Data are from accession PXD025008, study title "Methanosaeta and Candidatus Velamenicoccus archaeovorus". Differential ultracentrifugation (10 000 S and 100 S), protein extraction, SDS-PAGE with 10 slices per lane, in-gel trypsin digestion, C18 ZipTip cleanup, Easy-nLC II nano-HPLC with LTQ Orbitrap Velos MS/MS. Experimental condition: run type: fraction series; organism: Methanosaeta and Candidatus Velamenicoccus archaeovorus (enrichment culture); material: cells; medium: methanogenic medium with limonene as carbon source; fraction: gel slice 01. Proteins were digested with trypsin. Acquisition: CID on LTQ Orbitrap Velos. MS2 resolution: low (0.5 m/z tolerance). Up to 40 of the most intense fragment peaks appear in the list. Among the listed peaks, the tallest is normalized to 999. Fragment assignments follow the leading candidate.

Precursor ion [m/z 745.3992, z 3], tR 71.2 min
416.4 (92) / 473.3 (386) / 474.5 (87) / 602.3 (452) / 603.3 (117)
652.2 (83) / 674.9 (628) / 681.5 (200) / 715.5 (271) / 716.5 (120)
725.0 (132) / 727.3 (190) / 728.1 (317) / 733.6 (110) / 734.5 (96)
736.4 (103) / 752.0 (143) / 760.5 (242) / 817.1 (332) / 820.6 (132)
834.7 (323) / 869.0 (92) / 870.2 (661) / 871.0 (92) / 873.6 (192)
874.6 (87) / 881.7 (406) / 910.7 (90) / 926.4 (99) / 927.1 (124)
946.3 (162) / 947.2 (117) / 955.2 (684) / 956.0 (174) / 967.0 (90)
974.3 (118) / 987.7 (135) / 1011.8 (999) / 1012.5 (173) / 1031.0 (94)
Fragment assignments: 416.4 [y3], 473.3 [y4], 602.3 [y5], 603.3 [y5 isotope], 674.9 [y19+++], 681.5 [b13++], 715.5 [y6], 716.5 [y6 isotope], 725.0 [b14++], 760.5 [b15++], 817.1 [b16++], 834.7 [y15++], 870.2 [y16++], 873.6 [y8], 874.6 [y8 isotope], 881.7 [b17++], 926.4 [y17++], 955.2 [y18++], 974.3 [b19++], 1011.8 [y19++], 1031.0 [b20++]
Rank 1: VLIGLADNADHLESAIEGQLR
Chance of being right: 99%
Other possibilities: n/a
Modifications: none
Elemental formula: C96H160N28O33
Monoisotopic mass: 2233.1703 Da
Precursor error: +2.5 ppm
Intensity explained: 73%
Backbone bonds with an ion: 13 of 20
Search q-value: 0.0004
Precursor neutral mass: 2233.176 Da
Order not fixed by the main ion series: V1-L2, D7-E13